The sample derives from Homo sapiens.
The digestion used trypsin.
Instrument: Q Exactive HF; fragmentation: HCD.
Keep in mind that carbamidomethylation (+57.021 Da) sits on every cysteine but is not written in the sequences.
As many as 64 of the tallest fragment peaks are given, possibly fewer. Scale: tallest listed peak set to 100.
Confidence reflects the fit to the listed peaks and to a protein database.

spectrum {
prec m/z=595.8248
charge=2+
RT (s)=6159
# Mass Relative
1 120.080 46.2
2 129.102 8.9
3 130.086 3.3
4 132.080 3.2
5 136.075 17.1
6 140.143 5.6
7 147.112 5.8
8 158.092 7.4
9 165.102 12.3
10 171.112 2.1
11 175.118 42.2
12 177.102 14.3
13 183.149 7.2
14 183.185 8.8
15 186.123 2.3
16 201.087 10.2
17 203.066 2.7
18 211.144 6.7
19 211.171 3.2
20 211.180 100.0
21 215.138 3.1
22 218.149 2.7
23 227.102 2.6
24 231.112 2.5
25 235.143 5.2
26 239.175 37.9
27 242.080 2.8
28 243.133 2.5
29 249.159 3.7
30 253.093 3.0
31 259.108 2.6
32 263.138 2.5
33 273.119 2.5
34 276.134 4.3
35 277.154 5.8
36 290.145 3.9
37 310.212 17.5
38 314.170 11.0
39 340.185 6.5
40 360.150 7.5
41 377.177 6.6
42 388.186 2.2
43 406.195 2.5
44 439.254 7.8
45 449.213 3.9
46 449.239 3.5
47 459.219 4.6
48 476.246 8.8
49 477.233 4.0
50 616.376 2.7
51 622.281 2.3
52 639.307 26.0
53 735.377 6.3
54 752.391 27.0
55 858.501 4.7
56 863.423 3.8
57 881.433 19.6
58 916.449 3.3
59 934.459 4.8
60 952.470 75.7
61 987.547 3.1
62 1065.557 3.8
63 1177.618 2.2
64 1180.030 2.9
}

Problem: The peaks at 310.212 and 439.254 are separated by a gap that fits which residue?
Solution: Gap: 129.042 | Match: glutamate (E) | Residue mass: 129.043

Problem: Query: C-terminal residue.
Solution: Arginine, written R.

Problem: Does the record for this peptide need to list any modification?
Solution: Yes, an acetaldehyde adduct on the N-terminus.

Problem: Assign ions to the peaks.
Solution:
136.075: imm. Y
158.092: y1-NH3
175.118: y1
201.087: internal AE
203.066: internal SD
211.180: a2
215.138: internal EL-CO
235.143: internal YV-CO
239.175: b2
243.133: internal EL
249.159: internal LY-CO
263.138: internal YV
273.119: y2-NH3
277.154: internal LY
290.145: y2
310.212: b3
314.170: internal LAE
360.150: y3-NH3
377.177: y3
388.186: internal ELY-H2O
406.195: internal ELY
439.254: b4
459.219: y4-NH3
476.246: y4
477.233: internal AELY
622.281: y5-NH3
639.307: y5
752.391: y6
863.423: y7-H2O
881.433: y7
934.459: y8-H2O
952.470: y8
1065.557: y9

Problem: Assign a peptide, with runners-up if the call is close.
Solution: [Delta:H(2)C(2)]-VLAELYVSDR [0.85]

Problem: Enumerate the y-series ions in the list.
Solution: y1, y2, y3, y4, y5, y6, y7, y8 and y9.

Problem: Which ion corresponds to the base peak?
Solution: Peak m/z 211.180 -> a2: the first 2 residues (VL), charge 1+, minus CO.